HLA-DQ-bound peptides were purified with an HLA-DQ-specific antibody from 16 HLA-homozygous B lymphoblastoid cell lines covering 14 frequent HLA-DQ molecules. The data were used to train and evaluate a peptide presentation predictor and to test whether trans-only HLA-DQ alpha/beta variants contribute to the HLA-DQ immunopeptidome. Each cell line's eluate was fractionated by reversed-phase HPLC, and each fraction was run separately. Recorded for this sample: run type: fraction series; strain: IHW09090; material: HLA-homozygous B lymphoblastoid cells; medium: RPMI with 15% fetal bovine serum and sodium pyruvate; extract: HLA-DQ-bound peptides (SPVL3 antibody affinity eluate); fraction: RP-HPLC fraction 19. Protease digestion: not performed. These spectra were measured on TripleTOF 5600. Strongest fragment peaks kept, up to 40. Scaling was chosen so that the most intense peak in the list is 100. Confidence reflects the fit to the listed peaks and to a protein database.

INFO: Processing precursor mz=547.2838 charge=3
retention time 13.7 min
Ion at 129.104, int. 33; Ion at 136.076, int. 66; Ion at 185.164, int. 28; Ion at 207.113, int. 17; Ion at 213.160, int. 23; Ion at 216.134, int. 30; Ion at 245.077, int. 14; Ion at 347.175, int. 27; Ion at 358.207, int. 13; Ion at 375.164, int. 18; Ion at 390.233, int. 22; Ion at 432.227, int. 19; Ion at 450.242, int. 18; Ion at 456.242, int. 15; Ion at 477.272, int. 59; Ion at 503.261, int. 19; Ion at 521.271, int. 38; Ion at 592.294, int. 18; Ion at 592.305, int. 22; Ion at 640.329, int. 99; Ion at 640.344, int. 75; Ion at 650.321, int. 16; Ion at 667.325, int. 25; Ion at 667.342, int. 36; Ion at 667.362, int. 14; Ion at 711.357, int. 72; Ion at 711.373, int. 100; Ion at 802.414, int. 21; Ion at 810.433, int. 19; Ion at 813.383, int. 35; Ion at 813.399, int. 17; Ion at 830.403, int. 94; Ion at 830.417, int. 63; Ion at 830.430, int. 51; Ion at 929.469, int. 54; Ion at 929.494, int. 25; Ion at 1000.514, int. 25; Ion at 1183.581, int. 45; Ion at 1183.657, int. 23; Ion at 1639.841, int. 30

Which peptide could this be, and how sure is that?
#1 LVENPGGYVAYSKAAT [99%]

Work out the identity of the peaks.
- imm(Y), 136.076
- a2, 185.164
- b2, 213.160
- int(SK), 216.134
- int(SKAA), 358.207
- int(PGGY), 375.164
- y4, 390.233
- b4, 456.242
- y5, 477.272
- b6-H2O, 592.305
- y6, 640.329
- b7-NH3, 650.321
- b7, 667.342
- y7, 711.373
- y8, 810.433
- b8-NH3, 813.383
- b8, 830.403
- b9, 929.469
- b10, 1000.514

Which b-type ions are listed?
b2, b4, b7, b8, b9 and b10.

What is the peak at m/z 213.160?
The peak at m/z 213.160 is the ion b2, which here means the first 2 residues (LV), charge 1+.

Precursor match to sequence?
Since the calculated m/z is 547.2824, the error works out to +2.6 ppm.